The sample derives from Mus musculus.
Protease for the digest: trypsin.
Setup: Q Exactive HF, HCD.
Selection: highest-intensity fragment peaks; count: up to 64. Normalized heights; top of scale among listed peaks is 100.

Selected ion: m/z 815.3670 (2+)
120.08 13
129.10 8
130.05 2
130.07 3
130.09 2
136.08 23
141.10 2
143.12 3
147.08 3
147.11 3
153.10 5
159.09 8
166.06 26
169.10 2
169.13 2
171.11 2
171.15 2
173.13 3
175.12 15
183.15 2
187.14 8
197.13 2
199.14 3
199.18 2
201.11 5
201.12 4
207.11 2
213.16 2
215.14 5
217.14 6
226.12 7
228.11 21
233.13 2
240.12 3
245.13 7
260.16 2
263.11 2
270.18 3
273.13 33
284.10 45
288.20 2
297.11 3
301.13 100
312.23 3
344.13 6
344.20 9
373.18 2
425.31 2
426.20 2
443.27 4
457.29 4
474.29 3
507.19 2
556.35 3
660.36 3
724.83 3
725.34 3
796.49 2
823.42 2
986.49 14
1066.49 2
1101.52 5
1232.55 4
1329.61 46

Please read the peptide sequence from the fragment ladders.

The precursor m/z of 815.3670 at charge 2+ translates to a neutral mass of 1628.719 Da.

y ladder as read from the C-terminus, with water plus a proton (19.018) as the base:
y1 175.12: +156.10 = R
y2 288.20: +113.08 = L/I
y3 474.29: +186.09 = W
y4 660.36: +186.07 = W
y5 823.42: +163.06 = Y
y6 986.49: +163.07 = Y
y7 1101.52: +115.03 = D
y8 1232.55: +131.03 = M
y9 1329.61: +97.06 = P
From the end of the y ladder to the whole peptide (MH+): 300.12 = a gap that may be H + Y, or N + W (this step gives no order)

Partial sequence: [300.12]PMDYYWWLR. Read L as L or I.

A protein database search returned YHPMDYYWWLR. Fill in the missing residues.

- YH: calculated 300.122, observed 300.12
Calculated mass 1628.723 Da; observed 1628.719 Da.

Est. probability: 0.99
Peak labels:
136.08  immonium Y
159.09  immonium W
175.12  y1+
273.13  a2+
288.20  y2+
301.13  b2+
344.13  internal PMD
474.29  y3+
507.19  internal PMDY
660.36  y4+
724.83  y10-H2O++
823.42  y5+
986.49  y6+
1101.52  y7+
1232.55  y8+
1329.61  y9+